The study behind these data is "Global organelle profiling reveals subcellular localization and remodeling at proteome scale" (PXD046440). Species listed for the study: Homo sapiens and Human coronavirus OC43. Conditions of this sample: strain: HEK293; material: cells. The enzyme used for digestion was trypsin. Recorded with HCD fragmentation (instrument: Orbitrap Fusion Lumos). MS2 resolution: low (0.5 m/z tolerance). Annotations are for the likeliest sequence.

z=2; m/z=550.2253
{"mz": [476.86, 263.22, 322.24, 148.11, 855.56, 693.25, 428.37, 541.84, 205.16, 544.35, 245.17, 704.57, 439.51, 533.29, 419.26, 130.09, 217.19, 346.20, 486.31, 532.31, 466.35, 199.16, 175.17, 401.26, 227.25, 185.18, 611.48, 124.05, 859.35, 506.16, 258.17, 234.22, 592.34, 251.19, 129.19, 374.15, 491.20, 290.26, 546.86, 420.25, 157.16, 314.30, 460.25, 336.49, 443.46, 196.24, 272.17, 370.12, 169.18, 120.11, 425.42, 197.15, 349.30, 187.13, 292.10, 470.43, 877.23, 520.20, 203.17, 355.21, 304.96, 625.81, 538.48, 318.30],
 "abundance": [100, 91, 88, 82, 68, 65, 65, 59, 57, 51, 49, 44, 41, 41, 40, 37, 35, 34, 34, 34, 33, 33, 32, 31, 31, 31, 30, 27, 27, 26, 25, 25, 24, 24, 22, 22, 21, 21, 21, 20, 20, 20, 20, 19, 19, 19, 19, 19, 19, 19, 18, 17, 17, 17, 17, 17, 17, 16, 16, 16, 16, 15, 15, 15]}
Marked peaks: 148.11 -> y1 | 263.22 -> y2 | 205.16 -> b2 | 318.30 -> b3 | 419.26 -> b4 | 506.16 -> b5 | 374.15 -> y3-H2O | 187.13 -> b2-H2O | 401.26 -> b4-H2O | 290.26 -> a3
Shortlist:
1. GM[Oxidation]LTSTTEDE - 99%
PTMs: oxidation on M2 | Calculated monoisotopic mass: 1098.4387 Da | Matched intensity: 20% | Bonds covered: 6 of 9 | Source protein: Phosphatidate cytidylyltransferase 2 (CDS2, O95674) | Measured neutral mass: 1098.436 Da | Order taken from the database: G1-M2, T6-E8